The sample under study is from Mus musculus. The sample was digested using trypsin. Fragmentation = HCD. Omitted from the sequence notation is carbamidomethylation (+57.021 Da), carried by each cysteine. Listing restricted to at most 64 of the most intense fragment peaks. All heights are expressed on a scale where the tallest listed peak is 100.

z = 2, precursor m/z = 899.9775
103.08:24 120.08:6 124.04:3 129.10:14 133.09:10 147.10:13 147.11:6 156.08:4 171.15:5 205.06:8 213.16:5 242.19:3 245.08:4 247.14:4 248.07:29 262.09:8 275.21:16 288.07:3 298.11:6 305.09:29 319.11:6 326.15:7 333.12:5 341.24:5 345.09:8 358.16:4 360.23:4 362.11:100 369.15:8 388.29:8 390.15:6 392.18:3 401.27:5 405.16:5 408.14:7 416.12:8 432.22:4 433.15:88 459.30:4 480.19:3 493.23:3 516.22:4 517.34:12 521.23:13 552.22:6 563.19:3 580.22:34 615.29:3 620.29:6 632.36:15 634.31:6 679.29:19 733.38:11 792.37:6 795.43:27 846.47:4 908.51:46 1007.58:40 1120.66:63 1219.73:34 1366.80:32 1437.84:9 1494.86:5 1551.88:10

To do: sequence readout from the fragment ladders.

The 2+ precursor ion, m/z 899.9775, has neutral mass 1797.940 Da.

The y series is read from the C-terminus and starts from water plus a proton (19.018):
y1 147.11: +128.09 = K
y2 275.21: +128.10 = K
y3 388.29: +113.08 = L/I
y4 517.34: +129.05 = E
y5 632.36: +115.02 = D
y6 795.43: +163.07 = Y
y7 908.51: +113.08 = L/I
y8 1007.58: +99.07 = V
y9 1120.66: +113.08 = L/I
y10 1219.73: +99.07 = V
y11 1366.80: +147.07 = F
y12 1437.84: +71.04 = A
y13 1494.86: +57.02 = G
y14 1551.88: +57.02 = G
Subtract the last y ion from the whole peptide (MH+): 247.07 = a gap (could be C(+57.02) + S, in either order)

Series: b; read from: N-terminus; start: a proton (1.007):
b2 248.07: +247.06 = a gap (could be C(+57.02) + S, in either order)
b3 305.09: +57.02 = G
b4 362.11: +57.02 = G
b5 433.15: +71.04 = A
b6 580.22: +147.07 = F
b7 679.29: +99.07 = V
b8 792.37: +113.08 = L/I

These steps get as far as <247.06>GGAFVLVLYDELKK, leaving the gaps open. L = Leu or Ile.

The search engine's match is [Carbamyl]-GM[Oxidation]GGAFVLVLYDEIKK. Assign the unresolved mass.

Gap 247.06 -> [Carbamyl]-GM[Oxidation] (247.063)
Its calculated mass is 1797.934 Da, and the precursor gives 1797.940.

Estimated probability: 0.90
Peak annotations: 120.08 (immonium F) | 129.10 (y1-18) | 147.11 (y1) | 205.06 (int M[Oxidation]G) | 213.16 (int VL) | 242.19 (int IK) | 245.08 (int DE) | 247.14 (int FV) | 248.07 (b2) | 262.09 (int M[Oxidation]GG) | 275.21 (y2) | 298.11 (b4-64) | 305.09 (b3) | 333.12 (int M[Oxidation]GGA) | 358.16 (int DEI) | 360.23 (int FVL) | 362.11 (b4) | 369.15 (b5-64) | 388.29 (y3) | 392.18 (int LYD) | 405.16 (a5) | 408.14 (int YDE) | 433.15 (b5) | 459.30 (int FVLV) | 516.22 (b6-64) | 517.34 (y4) | 521.23 (int LYDE) | 552.22 (a6) | 580.22 (b6) | 615.29 (b7-64) | 632.36 (y5) | 679.29 (b7) | 792.37 (b8) | 795.43 (y6) | 908.51 (y7) | 1007.58 (y8) | 1120.66 (y9) | 1219.73 (y10) | 1366.80 (y11) | 1437.84 (y12) | 1494.86 (y13) | 1551.88 (y14)